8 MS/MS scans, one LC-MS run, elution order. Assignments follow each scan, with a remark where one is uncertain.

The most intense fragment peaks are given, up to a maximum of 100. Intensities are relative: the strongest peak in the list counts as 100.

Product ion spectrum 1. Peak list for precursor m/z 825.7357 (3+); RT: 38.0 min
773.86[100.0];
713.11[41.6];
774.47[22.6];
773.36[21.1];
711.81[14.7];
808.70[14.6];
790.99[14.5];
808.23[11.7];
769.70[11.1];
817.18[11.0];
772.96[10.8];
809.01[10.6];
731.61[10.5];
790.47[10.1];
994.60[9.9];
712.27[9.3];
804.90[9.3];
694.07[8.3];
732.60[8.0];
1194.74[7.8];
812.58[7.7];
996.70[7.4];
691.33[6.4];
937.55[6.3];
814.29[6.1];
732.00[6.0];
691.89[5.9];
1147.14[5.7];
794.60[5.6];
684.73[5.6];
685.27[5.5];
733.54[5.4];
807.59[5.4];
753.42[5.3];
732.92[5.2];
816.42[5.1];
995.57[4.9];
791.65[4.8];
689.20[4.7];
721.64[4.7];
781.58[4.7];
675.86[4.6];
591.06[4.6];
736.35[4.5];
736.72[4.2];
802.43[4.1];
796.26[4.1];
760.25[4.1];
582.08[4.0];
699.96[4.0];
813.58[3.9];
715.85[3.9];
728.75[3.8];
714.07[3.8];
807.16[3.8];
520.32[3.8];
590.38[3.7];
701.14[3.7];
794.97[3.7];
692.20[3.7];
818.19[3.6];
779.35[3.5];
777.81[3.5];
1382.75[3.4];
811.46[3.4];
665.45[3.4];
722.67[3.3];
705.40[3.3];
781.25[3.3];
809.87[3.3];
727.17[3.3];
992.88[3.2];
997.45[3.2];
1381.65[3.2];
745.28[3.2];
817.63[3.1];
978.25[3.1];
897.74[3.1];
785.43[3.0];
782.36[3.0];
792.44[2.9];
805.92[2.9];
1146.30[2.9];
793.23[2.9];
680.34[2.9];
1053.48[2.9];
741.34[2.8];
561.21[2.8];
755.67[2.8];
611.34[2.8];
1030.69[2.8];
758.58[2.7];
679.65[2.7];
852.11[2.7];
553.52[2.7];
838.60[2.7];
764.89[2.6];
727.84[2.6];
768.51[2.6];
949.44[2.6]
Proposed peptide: LADADGKEHVAC(pam)SIGTGPVDSAYK
Assignment confidence: 35%
Identified fragments: 994.60 = y10, 1194.74 = y12, 769.70 = y15(2+) or b15(2+)

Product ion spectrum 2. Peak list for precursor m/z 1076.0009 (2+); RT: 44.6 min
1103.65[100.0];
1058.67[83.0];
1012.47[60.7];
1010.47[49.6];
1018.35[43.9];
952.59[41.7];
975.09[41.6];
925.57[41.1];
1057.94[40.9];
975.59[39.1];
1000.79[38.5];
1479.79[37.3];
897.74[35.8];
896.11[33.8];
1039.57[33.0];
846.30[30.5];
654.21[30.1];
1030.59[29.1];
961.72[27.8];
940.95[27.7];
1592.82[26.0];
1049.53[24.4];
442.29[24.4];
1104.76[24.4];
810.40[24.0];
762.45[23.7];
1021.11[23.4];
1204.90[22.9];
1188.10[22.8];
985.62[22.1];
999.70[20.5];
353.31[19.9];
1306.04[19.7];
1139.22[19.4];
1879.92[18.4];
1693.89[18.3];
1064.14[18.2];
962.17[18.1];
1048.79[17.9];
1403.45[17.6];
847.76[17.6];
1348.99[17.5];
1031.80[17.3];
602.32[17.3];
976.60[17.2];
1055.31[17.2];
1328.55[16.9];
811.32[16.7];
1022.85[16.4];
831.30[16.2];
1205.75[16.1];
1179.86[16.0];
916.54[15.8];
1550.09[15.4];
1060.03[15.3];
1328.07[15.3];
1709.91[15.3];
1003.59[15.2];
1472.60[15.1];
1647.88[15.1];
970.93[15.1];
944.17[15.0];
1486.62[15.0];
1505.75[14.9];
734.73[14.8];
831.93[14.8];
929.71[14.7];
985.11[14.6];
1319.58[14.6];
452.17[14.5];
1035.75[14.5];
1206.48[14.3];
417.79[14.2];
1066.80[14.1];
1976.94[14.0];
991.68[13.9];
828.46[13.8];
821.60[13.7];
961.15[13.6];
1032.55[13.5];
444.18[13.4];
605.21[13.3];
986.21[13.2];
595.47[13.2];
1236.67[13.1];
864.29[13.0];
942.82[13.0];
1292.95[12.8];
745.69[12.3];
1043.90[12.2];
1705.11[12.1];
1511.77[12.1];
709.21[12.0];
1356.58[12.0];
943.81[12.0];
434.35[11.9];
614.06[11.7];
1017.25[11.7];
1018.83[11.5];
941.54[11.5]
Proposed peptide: SDPSATLSSTTPC(pam)SDSTPLGR
Assignment confidence: 70%
Identified fragments: 442.29 = y4, 1103.65 = y10, 1479.79 = y14, 1592.82 = y15, 1693.89 = y16, 975.09 = y19(2+), 1032.55 = y20(2+), 846.30 = b9, 1319.58 = b13, 1709.91 = b17, 1976.94 = b20, 654.21 = b7-18, 828.46 = b9-18, 1030.59 = b11-18, 1104.76 = y10 iso1

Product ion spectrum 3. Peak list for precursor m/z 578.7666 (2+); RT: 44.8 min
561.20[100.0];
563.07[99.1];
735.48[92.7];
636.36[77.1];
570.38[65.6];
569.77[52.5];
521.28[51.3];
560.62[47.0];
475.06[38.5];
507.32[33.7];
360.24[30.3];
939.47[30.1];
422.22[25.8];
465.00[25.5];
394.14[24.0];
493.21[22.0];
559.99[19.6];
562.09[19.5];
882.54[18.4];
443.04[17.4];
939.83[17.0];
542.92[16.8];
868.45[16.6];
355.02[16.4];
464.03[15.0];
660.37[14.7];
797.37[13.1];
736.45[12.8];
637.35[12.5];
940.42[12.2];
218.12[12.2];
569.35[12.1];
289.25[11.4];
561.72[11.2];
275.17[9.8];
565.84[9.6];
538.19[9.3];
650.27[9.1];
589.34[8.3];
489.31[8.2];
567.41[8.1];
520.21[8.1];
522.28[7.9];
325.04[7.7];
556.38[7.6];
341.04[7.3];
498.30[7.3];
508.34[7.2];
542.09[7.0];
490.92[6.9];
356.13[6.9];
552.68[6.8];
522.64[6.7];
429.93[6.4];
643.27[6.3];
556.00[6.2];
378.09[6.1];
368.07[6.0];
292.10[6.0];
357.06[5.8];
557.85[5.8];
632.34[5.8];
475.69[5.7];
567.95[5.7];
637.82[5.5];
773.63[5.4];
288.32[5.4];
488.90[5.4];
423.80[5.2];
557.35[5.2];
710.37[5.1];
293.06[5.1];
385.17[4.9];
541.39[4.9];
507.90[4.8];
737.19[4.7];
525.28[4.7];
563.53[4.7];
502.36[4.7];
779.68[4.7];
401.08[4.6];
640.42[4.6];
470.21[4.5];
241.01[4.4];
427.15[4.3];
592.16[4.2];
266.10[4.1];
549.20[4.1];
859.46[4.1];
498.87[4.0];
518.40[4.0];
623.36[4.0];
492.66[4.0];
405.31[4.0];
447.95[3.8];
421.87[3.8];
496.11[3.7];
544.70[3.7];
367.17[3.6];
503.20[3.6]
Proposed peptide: GC(cam)GFVQ(deam)FANR
Assignment confidence: 99%
Identified fragments: 289.25 = y2, 360.24 = y3, 507.32 = y4, 636.36 = y5, 735.48 = y6, 882.54 = y7, 939.47 = y8, 218.12 = b2, 275.17 = b3, 422.22 = b4, 521.28 = b5, 650.27 = b6, 797.37 = b7, 868.45 = b8, 489.31 = y4-18, 632.34 = b6-18, 394.14 = a4, 569.77 = p-18(2+), 522.28 = b5 iso1, 637.35 = y5 iso1, 736.45 = y6 iso1

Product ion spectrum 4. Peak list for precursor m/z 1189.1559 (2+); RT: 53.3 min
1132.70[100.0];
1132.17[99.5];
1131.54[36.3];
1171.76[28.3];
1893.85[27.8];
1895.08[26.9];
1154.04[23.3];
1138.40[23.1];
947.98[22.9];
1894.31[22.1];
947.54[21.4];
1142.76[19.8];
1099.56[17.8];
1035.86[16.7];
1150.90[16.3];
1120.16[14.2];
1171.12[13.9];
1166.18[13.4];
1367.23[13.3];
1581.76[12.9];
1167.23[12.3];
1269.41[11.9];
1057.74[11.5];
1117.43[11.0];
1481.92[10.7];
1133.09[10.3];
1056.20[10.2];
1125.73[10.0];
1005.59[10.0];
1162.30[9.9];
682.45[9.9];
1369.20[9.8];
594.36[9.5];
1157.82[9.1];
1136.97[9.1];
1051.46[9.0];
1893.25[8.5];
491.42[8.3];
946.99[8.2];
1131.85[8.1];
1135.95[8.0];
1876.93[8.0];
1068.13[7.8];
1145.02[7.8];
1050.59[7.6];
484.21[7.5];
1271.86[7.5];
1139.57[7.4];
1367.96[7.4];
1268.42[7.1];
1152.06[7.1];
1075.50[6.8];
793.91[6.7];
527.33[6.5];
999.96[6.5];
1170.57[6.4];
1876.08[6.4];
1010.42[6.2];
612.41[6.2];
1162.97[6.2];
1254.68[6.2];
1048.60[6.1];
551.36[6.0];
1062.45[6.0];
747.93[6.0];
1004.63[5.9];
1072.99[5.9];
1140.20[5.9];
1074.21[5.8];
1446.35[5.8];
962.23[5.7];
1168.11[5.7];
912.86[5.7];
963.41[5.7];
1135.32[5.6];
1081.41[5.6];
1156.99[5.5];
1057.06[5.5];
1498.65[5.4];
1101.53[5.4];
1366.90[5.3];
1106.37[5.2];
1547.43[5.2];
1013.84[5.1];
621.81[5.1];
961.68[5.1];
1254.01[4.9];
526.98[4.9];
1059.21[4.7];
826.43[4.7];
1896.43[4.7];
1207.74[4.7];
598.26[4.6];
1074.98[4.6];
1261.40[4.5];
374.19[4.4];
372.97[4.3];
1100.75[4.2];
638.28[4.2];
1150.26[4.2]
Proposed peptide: NQQLPGSAVDIKSEINPVLTPR via the M+1 peak
Assignment confidence: 80%
Identified fragments: 682.45 = y6, 1125.73 = y10, 1366.90 = y12, 1481.92 = y13, 826.43 = y15(2+), 1893.25 = y18, 946.99 = y18(2+), 1131.54 = y21(2+), 484.21 = b4, 638.28 = b6, 1010.42 = b10, 1876.08 = y18-17, 1876.93 = y18-17 iso1

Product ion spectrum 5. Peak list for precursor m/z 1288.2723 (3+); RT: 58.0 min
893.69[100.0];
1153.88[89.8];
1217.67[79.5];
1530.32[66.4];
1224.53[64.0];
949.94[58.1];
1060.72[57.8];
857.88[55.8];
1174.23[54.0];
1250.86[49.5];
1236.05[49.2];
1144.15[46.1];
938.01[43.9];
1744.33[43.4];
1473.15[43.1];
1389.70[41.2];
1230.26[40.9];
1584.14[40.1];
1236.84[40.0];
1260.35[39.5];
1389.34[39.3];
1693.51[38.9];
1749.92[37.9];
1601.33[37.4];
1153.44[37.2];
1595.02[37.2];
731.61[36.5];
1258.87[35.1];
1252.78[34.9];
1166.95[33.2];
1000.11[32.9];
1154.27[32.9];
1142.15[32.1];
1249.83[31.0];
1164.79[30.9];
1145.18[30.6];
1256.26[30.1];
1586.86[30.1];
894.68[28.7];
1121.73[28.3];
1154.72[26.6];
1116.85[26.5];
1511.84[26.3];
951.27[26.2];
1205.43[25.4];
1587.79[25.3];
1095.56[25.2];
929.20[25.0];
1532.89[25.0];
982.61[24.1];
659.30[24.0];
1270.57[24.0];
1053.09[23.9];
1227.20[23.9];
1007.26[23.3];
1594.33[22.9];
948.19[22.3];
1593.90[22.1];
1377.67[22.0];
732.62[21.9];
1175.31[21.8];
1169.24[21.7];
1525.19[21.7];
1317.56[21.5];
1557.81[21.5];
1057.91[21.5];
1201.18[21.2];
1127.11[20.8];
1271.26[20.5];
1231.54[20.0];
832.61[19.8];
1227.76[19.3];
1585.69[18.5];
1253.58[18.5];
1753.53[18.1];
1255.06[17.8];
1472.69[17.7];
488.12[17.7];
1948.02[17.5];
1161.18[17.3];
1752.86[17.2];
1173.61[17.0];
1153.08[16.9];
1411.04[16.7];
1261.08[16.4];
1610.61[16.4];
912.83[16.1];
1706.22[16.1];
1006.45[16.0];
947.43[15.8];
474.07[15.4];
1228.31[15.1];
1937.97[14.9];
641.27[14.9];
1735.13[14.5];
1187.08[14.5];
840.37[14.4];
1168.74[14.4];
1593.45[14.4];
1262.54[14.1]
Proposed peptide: TLMMSLQDDDQNAGTTQ(deam)IIAKPTPNDDDTPFQPSR
Assignment confidence: 40%
Other candidates: TLMMSLQDDDQNAGTTQIIAKPTPNDDDTPFQPSR via the M+1 peak [35%]
Deamidation and a 13C precursor both add about 1 Da.
Identified fragments for the first candidate: 731.61 = y6, 832.61 = y7, 947.43 = y8, 1586.86 = y14, 857.88 = y15(2+), 893.69 = y16(2+), 949.94 = y17(2+), 1006.45 = y18(2+), 1121.73 = y20(2+), 1236.05 = y23(2+), 1593.90 = y29(2+), 1752.86 = b32(2+), 659.30 = b6-18, 1557.81 = b29-18(2+), 732.62 = y6 iso1, 1587.79 = y14 iso1

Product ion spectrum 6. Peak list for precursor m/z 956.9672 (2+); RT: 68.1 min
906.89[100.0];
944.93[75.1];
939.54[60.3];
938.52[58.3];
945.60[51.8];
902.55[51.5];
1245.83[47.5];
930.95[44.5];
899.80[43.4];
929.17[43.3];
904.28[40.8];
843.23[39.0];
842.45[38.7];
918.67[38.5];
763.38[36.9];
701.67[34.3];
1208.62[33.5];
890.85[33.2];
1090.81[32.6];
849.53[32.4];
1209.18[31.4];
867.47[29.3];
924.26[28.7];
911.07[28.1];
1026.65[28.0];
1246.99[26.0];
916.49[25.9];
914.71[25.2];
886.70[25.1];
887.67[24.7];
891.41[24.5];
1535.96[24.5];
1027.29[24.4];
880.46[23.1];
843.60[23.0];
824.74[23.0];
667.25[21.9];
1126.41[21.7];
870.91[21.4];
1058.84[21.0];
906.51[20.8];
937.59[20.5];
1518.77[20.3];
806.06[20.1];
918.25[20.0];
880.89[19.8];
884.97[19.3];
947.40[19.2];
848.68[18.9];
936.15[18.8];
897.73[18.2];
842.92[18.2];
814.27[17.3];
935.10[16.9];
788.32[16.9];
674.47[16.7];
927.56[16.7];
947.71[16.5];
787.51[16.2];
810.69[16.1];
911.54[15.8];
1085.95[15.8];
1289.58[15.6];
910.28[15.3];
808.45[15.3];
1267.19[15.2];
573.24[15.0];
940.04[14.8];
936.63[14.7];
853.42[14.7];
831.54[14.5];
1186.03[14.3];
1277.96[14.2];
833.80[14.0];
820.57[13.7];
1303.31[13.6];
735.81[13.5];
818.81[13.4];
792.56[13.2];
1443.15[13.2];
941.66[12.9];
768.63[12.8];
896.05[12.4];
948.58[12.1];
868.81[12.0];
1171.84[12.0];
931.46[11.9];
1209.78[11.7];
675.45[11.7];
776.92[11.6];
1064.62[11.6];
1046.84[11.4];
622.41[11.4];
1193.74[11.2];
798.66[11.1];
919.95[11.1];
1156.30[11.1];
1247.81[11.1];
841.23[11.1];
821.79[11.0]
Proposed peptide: DMMSSDPYVVLTLGQQK via the M+1 peak
Assignment confidence: 40%
Identified fragments: 573.24 = y5, 674.47 = y6, 787.51 = y7, 886.70 = y8, 1245.83 = y11, 667.25 = b6, 947.40 = p-18(2+), 1246.99 = y11 iso1

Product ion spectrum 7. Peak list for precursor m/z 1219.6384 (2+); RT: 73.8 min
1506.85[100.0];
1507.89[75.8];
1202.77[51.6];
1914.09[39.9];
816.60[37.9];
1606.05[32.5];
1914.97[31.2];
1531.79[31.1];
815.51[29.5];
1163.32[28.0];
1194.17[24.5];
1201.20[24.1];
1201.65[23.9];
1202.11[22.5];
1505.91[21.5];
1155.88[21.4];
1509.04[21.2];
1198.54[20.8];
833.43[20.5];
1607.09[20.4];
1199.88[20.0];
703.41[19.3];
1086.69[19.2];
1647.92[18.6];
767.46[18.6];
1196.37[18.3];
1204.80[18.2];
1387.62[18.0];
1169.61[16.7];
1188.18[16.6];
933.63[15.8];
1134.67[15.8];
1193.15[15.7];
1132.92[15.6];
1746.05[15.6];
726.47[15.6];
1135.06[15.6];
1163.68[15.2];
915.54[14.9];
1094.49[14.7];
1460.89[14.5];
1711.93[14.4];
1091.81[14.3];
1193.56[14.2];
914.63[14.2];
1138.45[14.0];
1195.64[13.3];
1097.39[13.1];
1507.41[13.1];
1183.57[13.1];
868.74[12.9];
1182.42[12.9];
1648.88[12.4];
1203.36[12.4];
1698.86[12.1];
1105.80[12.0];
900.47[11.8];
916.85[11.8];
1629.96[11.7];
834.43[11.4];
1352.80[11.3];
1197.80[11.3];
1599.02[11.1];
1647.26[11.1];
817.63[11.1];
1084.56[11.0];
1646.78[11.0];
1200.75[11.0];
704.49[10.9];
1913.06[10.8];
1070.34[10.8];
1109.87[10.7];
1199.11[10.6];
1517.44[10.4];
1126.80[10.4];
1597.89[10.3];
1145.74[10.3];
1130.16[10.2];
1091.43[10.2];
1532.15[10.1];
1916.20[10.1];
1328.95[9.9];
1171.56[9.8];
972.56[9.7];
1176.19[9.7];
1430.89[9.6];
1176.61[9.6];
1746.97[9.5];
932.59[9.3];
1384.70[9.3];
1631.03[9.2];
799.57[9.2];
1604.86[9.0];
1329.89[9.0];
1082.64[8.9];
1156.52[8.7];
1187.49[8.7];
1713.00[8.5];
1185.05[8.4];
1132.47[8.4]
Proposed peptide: GLSGPLPADVAMELN(deam)GVLGNLNGTK
Assignment confidence: 50%
Identified fragments: 703.41 = y7, 816.60 = y8, 915.54 = y9, 972.56 = y10, 1460.89 = y14, 1531.79 = y15, 1746.05 = y17, 1914.09 = y19, 1134.67 = y23(2+), 1506.85 = b16-17, 1604.86 = b17-18, 704.49 = y7 iso1, 817.63 = y8 iso1, 1746.97 = y17 iso1, 1914.97 = y19 iso1

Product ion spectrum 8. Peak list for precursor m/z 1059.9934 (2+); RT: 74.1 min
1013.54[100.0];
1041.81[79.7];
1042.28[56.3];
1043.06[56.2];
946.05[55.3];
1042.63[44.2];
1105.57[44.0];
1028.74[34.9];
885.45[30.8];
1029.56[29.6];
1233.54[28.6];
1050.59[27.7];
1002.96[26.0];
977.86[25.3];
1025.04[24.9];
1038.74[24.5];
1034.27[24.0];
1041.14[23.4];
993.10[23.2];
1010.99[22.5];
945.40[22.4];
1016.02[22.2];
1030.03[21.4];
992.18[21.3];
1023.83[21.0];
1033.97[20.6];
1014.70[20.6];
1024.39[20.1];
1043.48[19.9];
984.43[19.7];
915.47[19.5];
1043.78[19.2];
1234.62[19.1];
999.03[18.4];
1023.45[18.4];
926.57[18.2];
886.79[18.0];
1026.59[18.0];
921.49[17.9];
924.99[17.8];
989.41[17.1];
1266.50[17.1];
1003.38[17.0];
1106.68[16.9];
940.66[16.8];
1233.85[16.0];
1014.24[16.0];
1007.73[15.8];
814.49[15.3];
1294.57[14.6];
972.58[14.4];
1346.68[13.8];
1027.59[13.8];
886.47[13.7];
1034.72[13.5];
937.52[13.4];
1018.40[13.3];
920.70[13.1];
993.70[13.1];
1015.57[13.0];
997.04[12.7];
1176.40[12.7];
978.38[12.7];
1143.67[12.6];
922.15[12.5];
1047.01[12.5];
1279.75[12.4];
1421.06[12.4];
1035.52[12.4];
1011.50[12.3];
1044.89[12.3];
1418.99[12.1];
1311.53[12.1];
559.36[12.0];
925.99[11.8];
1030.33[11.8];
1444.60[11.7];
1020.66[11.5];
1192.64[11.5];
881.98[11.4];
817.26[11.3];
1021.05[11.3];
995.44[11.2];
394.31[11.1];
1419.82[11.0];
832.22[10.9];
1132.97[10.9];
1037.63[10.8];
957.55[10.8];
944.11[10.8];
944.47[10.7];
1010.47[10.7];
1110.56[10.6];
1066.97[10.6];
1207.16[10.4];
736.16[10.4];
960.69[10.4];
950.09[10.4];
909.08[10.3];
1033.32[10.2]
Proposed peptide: AMAANLEALGYSPEMQFQF via the M+1 peak
Assignment confidence: 40%
Identified fragments: 926.57 = y7, 1013.54 = y8, 1176.40 = y9, 1233.54 = y10, 1346.68 = y11, 885.45 = b9, 1105.57 = b11, 1192.64 = b12, 1050.59 = p-18(2+), 886.47 = b9 iso1, 1106.68 = b11 iso1

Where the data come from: The sample was taken from Arabidopsis thaliana. Seedlings grown 12 days on Cu-sufficient or Cu-deficient plates; TST-AGO1 complexes purified on Strep-Tactin XT; short SDS-PAGE, in-gel trypsin digestion, C18 desalting; nanoLC C18 60 min gradient, Orbitrap Fusion positive DDA Top50 with CID ion-trap MS/MS. Sample details: strain: Col-0; material: seedlings; time: 12 days growth; extract: Strep-Tactin affinity purification of TST-AGO1 complexes. Peptides were produced with trypsin as the protease. The instrument in this experiment was Orbitrap Fusion; ions were fragmented by CID. MS2 resolution: low (0.5 m/z tolerance).